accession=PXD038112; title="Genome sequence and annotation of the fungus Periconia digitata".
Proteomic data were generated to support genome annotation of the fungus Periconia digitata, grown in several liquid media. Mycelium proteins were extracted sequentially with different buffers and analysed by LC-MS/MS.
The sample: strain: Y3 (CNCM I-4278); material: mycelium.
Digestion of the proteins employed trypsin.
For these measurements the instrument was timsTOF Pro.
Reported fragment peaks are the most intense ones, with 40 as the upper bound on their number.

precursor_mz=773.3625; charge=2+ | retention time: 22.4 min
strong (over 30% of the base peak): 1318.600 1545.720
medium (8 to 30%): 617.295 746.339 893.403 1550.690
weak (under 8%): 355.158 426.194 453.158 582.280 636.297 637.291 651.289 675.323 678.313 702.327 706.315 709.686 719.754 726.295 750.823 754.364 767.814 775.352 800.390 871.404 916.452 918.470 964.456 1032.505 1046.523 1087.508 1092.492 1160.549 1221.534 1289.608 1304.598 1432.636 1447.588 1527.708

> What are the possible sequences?
LNPEQAFEGEQQR (99%)

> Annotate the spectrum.
PEQ internal 355.158, PEQA internal 426.194, b(5) 582.280, y(5) 617.295, b(6)-NH3 636.297, y(11)-NH3²⁺ 651.289, y(6) 746.339, b(7) 800.390, y(7) 893.403, y(8) 964.456, y(9) 1092.492, y(10) 1221.534, y(11) 1318.600, y(12) 1432.636, precursor 1545.720

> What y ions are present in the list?
y5, y6, y7, y8, y9, y10, y11 and y12.

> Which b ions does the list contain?
b5 and b7.

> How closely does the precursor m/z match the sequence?
Error -7.4 ppm vs. calculated m/z 773.3682.

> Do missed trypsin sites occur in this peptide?
No missed sites.